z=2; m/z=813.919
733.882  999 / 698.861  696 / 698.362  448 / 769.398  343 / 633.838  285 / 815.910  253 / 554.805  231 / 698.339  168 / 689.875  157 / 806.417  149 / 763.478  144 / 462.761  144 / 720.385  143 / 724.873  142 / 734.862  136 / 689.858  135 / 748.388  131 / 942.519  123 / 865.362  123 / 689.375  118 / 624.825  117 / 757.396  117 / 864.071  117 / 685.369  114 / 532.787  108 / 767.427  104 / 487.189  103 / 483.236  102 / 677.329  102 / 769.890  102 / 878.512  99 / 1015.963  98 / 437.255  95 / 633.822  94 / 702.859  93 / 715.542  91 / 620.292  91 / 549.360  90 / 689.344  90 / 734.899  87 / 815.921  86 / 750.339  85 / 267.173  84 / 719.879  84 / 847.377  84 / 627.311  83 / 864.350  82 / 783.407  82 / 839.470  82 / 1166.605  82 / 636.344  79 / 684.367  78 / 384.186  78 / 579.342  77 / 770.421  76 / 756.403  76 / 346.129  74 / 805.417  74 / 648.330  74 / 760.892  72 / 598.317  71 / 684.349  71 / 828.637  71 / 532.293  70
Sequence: HKAVLTIDETGTEAAA
Estimated probability: 99%
Modified residues: none
Molecular formula: C69H115N19O26
Intensity explained: 46%
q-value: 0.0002
Neutral mass: 1625.823 Da
Order not shown by the fragments: H1-L5, T6-I7, G11-T12
Labelled peaks: 733.882 = b14 2+; 698.861 = b13 2+ 13C; 698.362 = b13 2+; 769.398 = b15 2+; 633.838 = b12 2+; 554.805 = b10 2+; 763.478 = b7; 724.873 = b14-H2O 2+; 689.858 = b13-NH3 2+; 624.825 = b12-H2O 2+; 878.512 = b8; 620.292 = y7; 549.360 = b5; 689.344 = b13-H2O 2+; 864.350 = y9; 805.417 = precursor-NH3 2+; 760.892 = b15-NH3 2+

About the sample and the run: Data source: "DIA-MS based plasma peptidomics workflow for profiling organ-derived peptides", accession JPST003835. Source species: Mus musculus. Conditions of this sample: material: liver; extract: endogenous peptide extract. Protease digestion: not performed. Acquisition was done on timsTOF HT.